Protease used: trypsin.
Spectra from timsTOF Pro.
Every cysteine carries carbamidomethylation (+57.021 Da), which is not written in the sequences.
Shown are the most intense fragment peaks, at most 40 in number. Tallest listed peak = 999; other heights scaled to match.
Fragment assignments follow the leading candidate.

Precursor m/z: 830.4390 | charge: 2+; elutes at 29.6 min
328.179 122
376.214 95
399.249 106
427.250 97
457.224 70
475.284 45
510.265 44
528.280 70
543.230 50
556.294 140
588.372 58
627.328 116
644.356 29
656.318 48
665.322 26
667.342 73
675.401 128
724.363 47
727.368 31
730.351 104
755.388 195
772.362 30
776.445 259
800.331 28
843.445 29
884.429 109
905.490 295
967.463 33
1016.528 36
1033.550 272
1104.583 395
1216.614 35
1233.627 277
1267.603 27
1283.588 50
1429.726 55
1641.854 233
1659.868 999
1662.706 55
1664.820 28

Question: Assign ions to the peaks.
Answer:
  376.214 y4
  475.284 y5 +V
  588.372 y6 +L
  675.401 y7 +S
  776.445 y8 +T
  905.490 y9 +E
  1033.550 y10 +Q
  1104.583 y11 +A
  1233.627 y12 +E
  724.363 y14^2+ +DV
  328.179 b3 +VLD
  427.250 b4 +V
  556.294 b5 +E
  627.328 b6 +A
  755.388 b7 +Q
  884.429 b8 +E
  1016.528 y10-NH3
  1216.614 y12-NH3
  1429.726 y14-H2O
  967.463 b9-H2O
  1659.868 precursor
  457.224 internal-LDVE

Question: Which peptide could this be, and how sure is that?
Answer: VLDVEAQETSLVTGAK - 99%